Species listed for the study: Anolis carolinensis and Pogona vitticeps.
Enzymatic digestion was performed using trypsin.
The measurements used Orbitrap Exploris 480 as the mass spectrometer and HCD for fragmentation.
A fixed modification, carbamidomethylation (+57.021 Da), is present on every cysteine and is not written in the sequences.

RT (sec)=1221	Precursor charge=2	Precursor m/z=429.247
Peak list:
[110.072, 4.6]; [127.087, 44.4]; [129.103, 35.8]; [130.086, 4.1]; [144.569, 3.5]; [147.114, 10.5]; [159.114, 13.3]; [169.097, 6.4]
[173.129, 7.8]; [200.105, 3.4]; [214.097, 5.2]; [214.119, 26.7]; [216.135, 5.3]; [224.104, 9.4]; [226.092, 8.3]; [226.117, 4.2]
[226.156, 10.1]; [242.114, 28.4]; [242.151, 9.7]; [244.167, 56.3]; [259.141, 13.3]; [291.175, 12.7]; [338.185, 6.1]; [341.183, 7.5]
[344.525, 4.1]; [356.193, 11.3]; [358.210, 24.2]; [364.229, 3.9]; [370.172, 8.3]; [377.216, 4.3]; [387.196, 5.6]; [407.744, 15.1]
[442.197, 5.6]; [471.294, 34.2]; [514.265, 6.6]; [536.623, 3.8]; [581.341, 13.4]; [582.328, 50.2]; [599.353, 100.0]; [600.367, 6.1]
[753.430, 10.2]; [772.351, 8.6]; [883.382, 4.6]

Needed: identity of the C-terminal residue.
It is lysine (K).

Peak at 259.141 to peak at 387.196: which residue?
Gap: 128.055 | Match: glutamine (Q) | Residue mass: 128.059

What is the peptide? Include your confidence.
SK(+43.01)QLNPK [high, 85%] / (+43.01)-SKQLNPK [very low, 5%]
The doubt is over which residue is modified.

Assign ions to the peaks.
mz,ion
599.353,y5
244.167,y2
582.328,y5-NH3
129.103,y1-H2O
471.294,y4
242.114,b2-NH3
358.210,y3
259.141,b2
356.193,b6++
147.114,y1
753.430,y6-NH3
226.156,y2-H2O
242.151,int(QL)
370.172,b3-NH3
341.183,y3-NH3
387.196,b3
377.216,y6-NH3++
130.086,y1-NH3